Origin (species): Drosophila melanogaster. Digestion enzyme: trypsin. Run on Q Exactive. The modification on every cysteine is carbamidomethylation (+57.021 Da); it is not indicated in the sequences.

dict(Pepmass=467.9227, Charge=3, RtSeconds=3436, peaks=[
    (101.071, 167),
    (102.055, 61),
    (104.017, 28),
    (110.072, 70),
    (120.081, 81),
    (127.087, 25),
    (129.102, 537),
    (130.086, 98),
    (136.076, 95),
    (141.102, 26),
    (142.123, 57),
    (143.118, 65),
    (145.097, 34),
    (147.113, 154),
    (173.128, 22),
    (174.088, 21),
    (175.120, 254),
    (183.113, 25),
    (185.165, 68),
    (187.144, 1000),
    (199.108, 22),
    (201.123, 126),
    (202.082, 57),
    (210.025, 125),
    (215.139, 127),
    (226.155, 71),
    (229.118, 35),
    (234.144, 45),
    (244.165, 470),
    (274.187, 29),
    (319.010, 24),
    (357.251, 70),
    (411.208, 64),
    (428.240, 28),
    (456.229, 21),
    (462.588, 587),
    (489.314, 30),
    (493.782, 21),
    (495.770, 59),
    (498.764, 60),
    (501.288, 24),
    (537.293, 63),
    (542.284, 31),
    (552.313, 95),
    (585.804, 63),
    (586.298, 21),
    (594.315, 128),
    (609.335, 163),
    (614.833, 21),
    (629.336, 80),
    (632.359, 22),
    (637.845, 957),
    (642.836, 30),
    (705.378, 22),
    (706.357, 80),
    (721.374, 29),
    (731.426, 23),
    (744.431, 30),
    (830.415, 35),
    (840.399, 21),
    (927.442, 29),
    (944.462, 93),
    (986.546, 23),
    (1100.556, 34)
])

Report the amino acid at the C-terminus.
Lysine (K).

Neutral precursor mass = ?
That works out to 1400.746 Da: (m/z − 1.00728) × 3.

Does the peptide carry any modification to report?
No modification to report.

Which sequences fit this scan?
TINSNQCVKIPK 99%

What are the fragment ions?
y1 +K	147.113
y2 +P	244.165
y3 +I	357.251
y8	986.546
y9^2 +S	537.293
y10^2 +N	594.315
b2 +TI	215.139
y1-H2O	129.102
y1-NH3	130.086
y2-H2O	226.155
y7-NH3^2	428.240
y10-NH3^2	585.804
a2	187.144
CVKI internal	501.288
immonium Q	101.071

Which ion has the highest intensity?
Ion: a2. m/z: 187.144. Corresponds to the first 2 residues (TI), charge 1+, minus CO.

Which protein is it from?
Large ribosomal subunit protein uL6 (RpL9, P50882), residues 3 to 14.

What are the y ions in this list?
y1, y2, y3, y8, y9 and y10.